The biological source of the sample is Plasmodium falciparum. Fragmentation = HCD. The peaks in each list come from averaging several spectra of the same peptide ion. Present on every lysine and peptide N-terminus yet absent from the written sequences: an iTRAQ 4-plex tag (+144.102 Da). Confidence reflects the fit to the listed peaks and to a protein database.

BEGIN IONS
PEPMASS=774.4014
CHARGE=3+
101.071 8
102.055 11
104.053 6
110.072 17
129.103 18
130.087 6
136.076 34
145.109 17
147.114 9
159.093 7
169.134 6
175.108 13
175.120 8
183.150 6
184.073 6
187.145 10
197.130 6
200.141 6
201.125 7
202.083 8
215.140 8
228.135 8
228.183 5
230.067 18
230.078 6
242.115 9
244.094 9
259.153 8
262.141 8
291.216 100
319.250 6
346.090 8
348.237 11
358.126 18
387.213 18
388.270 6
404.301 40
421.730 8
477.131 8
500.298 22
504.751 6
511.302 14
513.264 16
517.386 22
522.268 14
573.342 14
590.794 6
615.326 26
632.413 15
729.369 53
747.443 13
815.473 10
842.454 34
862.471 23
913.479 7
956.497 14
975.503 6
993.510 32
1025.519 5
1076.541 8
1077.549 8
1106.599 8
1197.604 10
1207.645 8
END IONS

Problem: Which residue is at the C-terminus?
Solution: Lysine [K].

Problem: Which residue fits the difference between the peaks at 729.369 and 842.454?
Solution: The gap is 113.085, which matches leucine or isoleucine (L/I), residue mass 113.084.

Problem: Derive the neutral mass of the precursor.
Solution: Evaluating 3 × (m/z − 1.00728) gives 2320.182 Da.

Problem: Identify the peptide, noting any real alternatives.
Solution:
  NQIDNLNSATIMDDDLIK, 0.99

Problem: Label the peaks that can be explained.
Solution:
* 101.071 = Q immonium
* 104.053 = M immonium
* 145.109 = tag ion
* 184.073 = internal NS-H2O
* 187.145 = internal TI-CO
* 197.130 = internal TI-H2O
* 200.141 = internal NL-CO
* 202.083 = internal NS
* 215.140 = internal TI
* 228.135 = internal NL
* 230.078 = internal DN
* 259.153 = b1
* 291.216 = y1
* 346.090 = internal DDD
* 387.213 = b2
* 404.301 = y2
* 477.131 = internal MDDD
* 500.298 = b3
* 517.386 = y3
* 615.326 = b4
* 632.413 = y4
* 729.369 = b5
* 747.443 = y5
* 842.454 = b6
* 862.471 = y6
* 956.497 = b7
* 975.503 = y7-H2O
* 993.510 = y7
* 1025.519 = b8-H2O
* 1106.599 = y8
* 1197.604 = b10-H2O
* 1207.645 = y9

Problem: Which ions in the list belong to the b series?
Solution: b1, b2, b3, b4, b5, b6 and b7.